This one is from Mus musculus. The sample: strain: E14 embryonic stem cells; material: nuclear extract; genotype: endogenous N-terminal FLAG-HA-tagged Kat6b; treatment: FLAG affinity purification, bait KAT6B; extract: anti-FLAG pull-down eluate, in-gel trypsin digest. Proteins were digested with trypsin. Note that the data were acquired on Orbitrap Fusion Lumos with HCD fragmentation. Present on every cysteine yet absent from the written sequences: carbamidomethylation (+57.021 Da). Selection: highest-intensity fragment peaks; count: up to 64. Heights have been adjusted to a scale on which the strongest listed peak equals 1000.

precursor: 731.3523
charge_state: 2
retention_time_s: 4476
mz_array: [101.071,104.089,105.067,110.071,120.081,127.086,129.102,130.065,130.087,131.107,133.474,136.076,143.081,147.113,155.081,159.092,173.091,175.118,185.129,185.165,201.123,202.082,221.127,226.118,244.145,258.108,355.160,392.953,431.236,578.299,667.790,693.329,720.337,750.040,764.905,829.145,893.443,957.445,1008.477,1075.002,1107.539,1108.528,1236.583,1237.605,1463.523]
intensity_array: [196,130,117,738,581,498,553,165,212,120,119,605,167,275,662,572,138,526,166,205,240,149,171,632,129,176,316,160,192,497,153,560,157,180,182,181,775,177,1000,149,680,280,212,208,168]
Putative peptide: GPAEVDTVDAFQGR
How sure: 98%
Not ruled out: none
PTMs: none
Error: +0.3 ppm
Matched intensity: 51%
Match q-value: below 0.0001
Protein match: Probable helicase senataxin (Setx, A2AKX3)
Location: 2343-2356
Observed mass: 1460.690 Da
Stretches of unproven order: G1-P2, T7-V8, A10-G13
Matched peaks:
175.12,y1
578.30,y5
693.33,y6
893.44,y8
1008.48,y9
1107.54,y10
1236.58,y11
155.08,b2
226.12,b3
355.16,b4
127.09,a2
201.12,int TV
101.07,imm Q
120.08,imm F